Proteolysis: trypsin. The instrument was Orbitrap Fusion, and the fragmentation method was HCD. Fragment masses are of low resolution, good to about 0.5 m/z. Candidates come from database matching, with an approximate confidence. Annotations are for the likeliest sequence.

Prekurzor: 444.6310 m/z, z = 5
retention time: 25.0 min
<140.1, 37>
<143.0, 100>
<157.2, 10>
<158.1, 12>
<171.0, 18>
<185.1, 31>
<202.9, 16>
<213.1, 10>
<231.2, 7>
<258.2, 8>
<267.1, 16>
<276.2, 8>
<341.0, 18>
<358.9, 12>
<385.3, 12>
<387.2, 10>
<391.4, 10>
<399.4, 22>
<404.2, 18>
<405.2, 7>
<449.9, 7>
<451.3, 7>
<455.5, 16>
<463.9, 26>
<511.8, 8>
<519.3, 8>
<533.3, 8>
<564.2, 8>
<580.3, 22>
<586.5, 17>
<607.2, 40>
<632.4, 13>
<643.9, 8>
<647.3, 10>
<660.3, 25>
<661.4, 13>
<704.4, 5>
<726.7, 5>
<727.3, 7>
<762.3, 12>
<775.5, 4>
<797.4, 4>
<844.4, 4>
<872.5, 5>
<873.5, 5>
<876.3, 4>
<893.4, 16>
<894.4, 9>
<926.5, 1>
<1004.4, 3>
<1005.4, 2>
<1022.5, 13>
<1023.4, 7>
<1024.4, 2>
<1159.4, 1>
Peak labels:
mz,ion
404.2,y3+
533.3,y4+
267.1,y4++
647.3,y5+
762.3,y6+
893.4,y7+
1022.5,y8+
511.8,y8++
1159.4,y9+
580.3,y9++
727.3,y12++
607.2,y15+++
171.0,b2+
876.3,y7-NH3+
1004.4,y8-H2O+
143.0,a2+
387.2,y3-NH3+ or y9+++
405.2,y3+ 13C
894.4,y7+ 13C
1023.4,y8+ 13C
Matches:
1. GLETPLRPPVHEMDNETRK | high, 99%
Modified residues: none
Elemental formula: C94H155N29O31S
Mass error: +1.0 ppm
Intensity explained: 45%
Cleavages seen: 10 of 18
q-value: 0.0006
Measured neutral mass: 2218.119 Da